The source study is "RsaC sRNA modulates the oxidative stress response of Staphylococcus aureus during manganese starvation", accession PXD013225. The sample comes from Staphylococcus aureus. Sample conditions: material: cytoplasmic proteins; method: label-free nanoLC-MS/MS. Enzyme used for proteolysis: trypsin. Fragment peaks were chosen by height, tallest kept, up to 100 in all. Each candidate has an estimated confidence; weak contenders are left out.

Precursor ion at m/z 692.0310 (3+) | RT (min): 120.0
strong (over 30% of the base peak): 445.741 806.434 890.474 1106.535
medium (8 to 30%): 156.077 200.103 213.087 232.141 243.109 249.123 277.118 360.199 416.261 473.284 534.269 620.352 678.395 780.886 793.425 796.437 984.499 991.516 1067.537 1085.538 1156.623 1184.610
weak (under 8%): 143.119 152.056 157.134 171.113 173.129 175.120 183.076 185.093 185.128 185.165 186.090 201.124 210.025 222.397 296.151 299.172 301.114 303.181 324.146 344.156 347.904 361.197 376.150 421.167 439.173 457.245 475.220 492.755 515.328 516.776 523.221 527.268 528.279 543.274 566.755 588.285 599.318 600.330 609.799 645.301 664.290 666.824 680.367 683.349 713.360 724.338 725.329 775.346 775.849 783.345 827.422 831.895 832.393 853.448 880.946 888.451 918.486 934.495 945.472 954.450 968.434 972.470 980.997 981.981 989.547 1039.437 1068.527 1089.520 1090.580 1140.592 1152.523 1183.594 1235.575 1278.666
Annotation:
175.120 y1 +R
303.181 y2 +Q
416.261 y3 +L
515.328 y4 +V
678.395 y5 +Y
793.425 y6 +D
890.474 y7 +P
445.741 y7++
989.547 y8 +V
1090.580 y9 +T
1278.666 y11 +GM
980.997 y18++
171.113 b2 +IG
796.437 b8
853.448 b9 +G
984.499 b10 +M
492.755 b10++
1085.538 b11 +T
543.274 b11++
1184.610 b12 +V
972.470 y18-NH3++
1067.537 b11-H2O
1068.527 b11-NH3
534.269 b11-H2O++
143.119 a2
1156.623 a12
376.150 int PDY
475.220 int VPDY
Top candidate: IGVGRPTN(+0.98)GMTVPDYVLQR
Estimated confidence: 0.95
Competing matches: -
Formula: C90H148N26O28S | Calculated monoisotopic mass: 2073.0677 Da | Precursor error: +1.7 ppm | Share of listed intensity explained: 42% | Backbone bonds with an ion: 13 of 18 | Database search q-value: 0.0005 | Organism: Staphylococcus aureus